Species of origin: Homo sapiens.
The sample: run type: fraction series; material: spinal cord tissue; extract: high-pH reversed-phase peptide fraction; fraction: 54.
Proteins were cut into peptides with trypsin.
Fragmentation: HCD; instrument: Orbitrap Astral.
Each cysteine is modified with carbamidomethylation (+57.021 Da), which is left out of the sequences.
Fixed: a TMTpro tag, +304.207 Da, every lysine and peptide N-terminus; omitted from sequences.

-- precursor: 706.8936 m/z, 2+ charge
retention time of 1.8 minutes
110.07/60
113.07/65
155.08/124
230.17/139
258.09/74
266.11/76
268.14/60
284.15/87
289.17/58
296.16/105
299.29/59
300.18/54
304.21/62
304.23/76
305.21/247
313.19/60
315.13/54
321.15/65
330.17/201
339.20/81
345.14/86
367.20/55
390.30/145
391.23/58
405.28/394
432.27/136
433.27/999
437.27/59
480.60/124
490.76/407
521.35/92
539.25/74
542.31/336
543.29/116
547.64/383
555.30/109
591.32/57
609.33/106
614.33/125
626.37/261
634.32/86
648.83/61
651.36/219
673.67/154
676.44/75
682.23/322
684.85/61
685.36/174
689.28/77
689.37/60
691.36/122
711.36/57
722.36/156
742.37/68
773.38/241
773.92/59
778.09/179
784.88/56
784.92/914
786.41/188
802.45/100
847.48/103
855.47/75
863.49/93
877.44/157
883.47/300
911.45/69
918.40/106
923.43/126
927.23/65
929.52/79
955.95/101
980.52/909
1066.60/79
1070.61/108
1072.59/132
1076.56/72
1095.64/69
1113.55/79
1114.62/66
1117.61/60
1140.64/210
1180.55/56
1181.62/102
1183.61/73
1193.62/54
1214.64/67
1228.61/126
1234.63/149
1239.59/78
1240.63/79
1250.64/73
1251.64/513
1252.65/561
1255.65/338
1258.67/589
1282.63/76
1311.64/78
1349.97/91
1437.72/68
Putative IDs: {"QPPTAAGRPVD": 0.99}
Modified residues: only the fixed ones; Chemical formula: C55[13C]7H102N16[15N]2O19; Theoretical neutral mass: 1411.7744 Da; Mass error: -1.3 ppm; Matched intensity: 29%; Backbone bonds with an ion: 7 of 10; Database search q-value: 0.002; Neutral mass: 1411.773 Da; Termini: one end was not made by the enzyme
Peak identities:
mz,ion
330.17,y3
543.29,y5
614.33,y6
685.36,y7
786.41,y8
883.47,y9
980.52,y10
490.76,y10 2+
433.27,b1
542.31,b8 2+
1066.60,b8-NH3
405.28,a1
296.16,internal-PPT
305.21,intact tag